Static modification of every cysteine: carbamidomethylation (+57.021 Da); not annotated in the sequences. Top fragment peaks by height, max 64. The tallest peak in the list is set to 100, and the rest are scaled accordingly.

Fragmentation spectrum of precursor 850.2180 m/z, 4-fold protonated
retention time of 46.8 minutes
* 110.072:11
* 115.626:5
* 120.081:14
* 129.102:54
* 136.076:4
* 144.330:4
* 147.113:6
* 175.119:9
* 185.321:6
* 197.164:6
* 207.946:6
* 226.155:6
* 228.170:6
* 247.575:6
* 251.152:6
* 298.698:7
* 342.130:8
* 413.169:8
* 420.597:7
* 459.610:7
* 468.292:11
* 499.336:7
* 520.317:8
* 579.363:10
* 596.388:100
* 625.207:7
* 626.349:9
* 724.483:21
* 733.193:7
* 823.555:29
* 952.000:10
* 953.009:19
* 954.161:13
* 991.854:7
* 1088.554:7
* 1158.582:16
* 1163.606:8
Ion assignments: {"147.113": "y1", "499.336": "y4", "596.388": "y5", "298.698": "y5++", "724.483": "y6", "823.555": "y7", "952.000": "y16++", "226.155": "b6+++", "129.102": "y1-H2O", "579.363": "y5-NH3", "228.170": "int(VK)", "251.152": "int(LH)", "342.130": "int(PED)", "413.169": "int(PEDA)", "110.072": "H immonium", "120.081": "F immonium", "136.076": "Y immonium"}
Peptide call: KIAILHENFTTVKPEDAYEDFIVKPPVRK
Probability correct: 0.90
Formula: C158H249N39O44; Calculated monoisotopic mass: 3396.8446 Da; Bonds covered: 7 of 28; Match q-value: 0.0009; Protein: Cytoplasmic dynein 1 light intermediate chain 2 (DYNC1LI2, O43237); Location: 319-347; Species: Homo sapiens; Observed mass: 3396.843 Da; Residues the ladder does not order: K1-H6, E7-K13, P14-I22, P26-R28

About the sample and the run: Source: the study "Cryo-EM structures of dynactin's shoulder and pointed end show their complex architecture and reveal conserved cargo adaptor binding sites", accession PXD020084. The sample was sourced from Homo sapiens. Recorded for this sample: run type: fraction series; material: purified dynactin complex from brain; treatment: BS3 crosslinking; dose: 1.5 mM BS3; time: 2 hours crosslinking at 4 °C; extract: strong cation exchange crosslink enrichment; fraction: SCX fractions 24-27. For digestion, trypsin was used. Data acquired on Orbitrap Fusion Lumos.